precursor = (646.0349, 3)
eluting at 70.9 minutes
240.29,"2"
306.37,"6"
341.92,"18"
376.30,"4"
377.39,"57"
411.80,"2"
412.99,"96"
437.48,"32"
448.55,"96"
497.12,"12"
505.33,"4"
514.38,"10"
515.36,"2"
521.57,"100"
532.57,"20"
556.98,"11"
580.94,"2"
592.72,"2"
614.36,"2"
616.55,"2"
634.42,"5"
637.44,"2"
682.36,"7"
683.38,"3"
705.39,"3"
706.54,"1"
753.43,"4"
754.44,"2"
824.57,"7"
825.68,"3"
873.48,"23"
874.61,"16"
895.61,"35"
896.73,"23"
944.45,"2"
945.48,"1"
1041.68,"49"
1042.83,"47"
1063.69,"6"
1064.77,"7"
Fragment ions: 376.30 [y1 +K[+229.1629]], 505.33 [y2 +E], 634.42 [y3 +E], 705.39 [y4 +A], 873.48 [y6 +PA], 437.48 [y6^2], 1041.68 [y8 +PA], 521.57 [y8^2], 556.98 [y9^2 +A], 592.72 [y10^2 +A], 514.38 [b4], 682.36 [b6 +PA], 341.92 [b6^2], 753.43 [b7 +A], 377.39 [b7^2], 824.57 [b8 +A], 412.99 [b8^2], 895.61 [b9 +A], 448.55 [b9^2], 497.12 [b10^2 +P], 1063.69 [b11 +A], 532.57 [b11^2], 515.36 [b4 M+1], 683.38 [b6 M+1], 706.54 [y4 M+1], 754.44 [b7 M+1], 825.68 [b8 M+1], 874.61 [y6 M+1], 896.73 [b9 M+1]
Peptide call: [+229.1629]-AAAAPAAAAPAPAAEEK[+229.1629] [firm]
Formula: C80[13C]8H144N20[15N]2O26; Error: -0.1 ppm; Cleavages seen: 11 of 16; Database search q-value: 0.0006; Organism: Paratrimastix pyriformis; Precursor neutral mass: 1935.083 Da; Termini: one end was not made by the enzyme; Residues whose order the peaks leave open: A1-A4, P5-A6, P12-A13

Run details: Source organism: Paratrimastix pyriformis. Digestion enzyme: trypsin. Peptides were fragmented with CID and the spectra were recorded on Orbitrap Fusion. The fragment scans are low resolution (about ±0.5 m/z).